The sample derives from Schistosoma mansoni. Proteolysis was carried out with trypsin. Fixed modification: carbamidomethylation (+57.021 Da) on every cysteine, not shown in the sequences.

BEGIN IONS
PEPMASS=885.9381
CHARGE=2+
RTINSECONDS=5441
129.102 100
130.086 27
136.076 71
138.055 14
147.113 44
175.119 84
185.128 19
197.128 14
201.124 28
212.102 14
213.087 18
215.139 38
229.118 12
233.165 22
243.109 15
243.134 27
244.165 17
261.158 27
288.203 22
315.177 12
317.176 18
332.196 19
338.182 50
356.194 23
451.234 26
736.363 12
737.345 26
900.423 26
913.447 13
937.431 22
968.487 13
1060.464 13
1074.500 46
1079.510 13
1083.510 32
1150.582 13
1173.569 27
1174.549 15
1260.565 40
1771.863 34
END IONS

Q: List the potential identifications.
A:
#1 EIGGQLVHAELNGDYR, probability 99%

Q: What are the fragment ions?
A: 175.119: y_1 +R, 338.182: y_2 +Y, 737.345: y_6, 937.431: y_8 +AE, 1074.500: y_9 +H, 1173.569: y_10 +V, 736.363: y_13^2 +GQL, 243.134: b_2 +EI, 215.139: a_2, 243.109: GGQ internal, 356.194: IGGQ internal, 136.076: immonium Y

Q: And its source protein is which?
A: RRM domain-containing protein (c6969_g1_i1, A0A146MGA5), residues 81 to 96 (shared; other genes: 1).

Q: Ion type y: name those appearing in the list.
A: y1, y2, y6, y8, y9, y10 and y13.

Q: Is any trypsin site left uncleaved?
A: Zero missed sites.